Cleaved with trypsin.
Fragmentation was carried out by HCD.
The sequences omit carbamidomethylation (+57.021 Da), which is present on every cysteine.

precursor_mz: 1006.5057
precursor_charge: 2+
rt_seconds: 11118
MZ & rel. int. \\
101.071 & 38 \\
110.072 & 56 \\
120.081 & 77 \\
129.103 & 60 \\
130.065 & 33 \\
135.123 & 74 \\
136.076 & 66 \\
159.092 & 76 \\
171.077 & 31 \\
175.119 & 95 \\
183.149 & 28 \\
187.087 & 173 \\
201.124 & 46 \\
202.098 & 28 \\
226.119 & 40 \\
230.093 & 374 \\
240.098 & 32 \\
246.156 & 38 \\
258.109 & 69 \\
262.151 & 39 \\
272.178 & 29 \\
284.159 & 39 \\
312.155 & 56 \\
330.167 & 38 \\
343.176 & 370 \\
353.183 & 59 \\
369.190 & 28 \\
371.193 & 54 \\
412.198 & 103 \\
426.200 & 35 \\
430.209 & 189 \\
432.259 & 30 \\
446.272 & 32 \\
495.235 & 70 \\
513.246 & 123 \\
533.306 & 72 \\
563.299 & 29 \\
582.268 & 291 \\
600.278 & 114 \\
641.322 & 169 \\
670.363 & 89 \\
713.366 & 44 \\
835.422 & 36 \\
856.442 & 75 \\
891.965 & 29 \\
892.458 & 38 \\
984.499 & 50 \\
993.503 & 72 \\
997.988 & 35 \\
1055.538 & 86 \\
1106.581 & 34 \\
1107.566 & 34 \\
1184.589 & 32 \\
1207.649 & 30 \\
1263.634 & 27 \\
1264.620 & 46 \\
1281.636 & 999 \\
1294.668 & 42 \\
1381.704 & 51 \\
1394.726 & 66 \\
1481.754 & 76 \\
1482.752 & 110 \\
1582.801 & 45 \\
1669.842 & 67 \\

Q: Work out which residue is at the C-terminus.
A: Arginine [R].

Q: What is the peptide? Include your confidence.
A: (+43.01)-WLSTSIPEAQWHSSLAR
Reliability: very high

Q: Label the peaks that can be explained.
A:
y1	175.119
y2	246.156
y4	446.272
y5	533.306
y6	670.363
y7	856.442
y8	984.499
y9	1055.538
y10	1184.589
y11	1281.636
y11++	641.322
y12	1394.726
y13	1481.754
y14	1582.801
y15	1669.842
y15++	835.422
y16++	891.965
b1	230.093
b2	343.176
b3	430.209
y11-H2O	1263.634
y11-NH3	1264.620
b3-H2O	412.198
b4-H2O	513.246
b5-H2O	600.278
b6-H2O	713.366
a1	202.098
precursor-NH3++	997.988
int(LS)	201.124
int(PEAQ)	426.200
imm(Q)	101.071
imm(H)	110.072
imm(W)	159.092
y13 13C	1482.752

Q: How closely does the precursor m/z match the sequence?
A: The theoretical m/z is 1006.5029, which gives an error of +2.8 ppm.

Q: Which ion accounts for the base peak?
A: At m/z 1281.636 the ion is y11, which denotes the last 11 residues (PEAQWHSSLAR), charge 1+.